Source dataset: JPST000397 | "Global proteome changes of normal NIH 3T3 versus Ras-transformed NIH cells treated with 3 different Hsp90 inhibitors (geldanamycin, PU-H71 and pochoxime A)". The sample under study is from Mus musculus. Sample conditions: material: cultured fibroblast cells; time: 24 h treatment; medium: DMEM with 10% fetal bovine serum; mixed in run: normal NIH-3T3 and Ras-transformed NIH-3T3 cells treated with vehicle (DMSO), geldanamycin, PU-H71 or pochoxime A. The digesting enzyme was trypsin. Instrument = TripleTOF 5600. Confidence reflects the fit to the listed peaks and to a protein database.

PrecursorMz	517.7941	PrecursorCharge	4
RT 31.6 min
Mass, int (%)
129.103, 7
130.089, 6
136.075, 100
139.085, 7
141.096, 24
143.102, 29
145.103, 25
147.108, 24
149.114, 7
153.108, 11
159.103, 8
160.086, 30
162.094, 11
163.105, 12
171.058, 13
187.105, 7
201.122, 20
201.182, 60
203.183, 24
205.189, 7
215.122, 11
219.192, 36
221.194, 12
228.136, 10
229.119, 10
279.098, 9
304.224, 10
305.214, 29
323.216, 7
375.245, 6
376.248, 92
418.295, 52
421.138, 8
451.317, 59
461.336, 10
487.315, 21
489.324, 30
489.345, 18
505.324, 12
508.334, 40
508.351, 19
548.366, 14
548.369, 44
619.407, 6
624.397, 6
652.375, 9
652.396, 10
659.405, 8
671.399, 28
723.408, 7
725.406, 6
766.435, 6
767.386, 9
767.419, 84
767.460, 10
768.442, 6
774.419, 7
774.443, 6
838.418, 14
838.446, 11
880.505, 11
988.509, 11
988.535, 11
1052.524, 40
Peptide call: [+304.2054]-ISM[+15.9949]ADVDLNVAAPK[+304.2054]
Probability: 99%
Competing matches: nothing close
Modifications: an iTRAQ 8-plex tag on the N-terminus, oxidation on M3 and an iTRAQ 8-plex tag on K14
Molecular formula: C76[13C]14H154N22[15N]2O28S
Mass error: -1.1 ppm
Matched intensity: 24%
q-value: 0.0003
Precursor neutral mass: 2067.147 Da
Residues whose order the peaks leave open: V6-D7, L8-A11
Fragment annotation: 451.32 = y1 | 548.37 = y2 | 619.41 = y3 | 418.30 = b1 | 505.32 = b2 | 652.38 = b3 | 723.41 = b4 | 838.42 = b5 | 1052.52 = b7 | 487.32 = b2-H2O | 659.41 = b4-CH4SO | 421.14 = int(SM[+15.9949]AD) | 305.21 = intact tag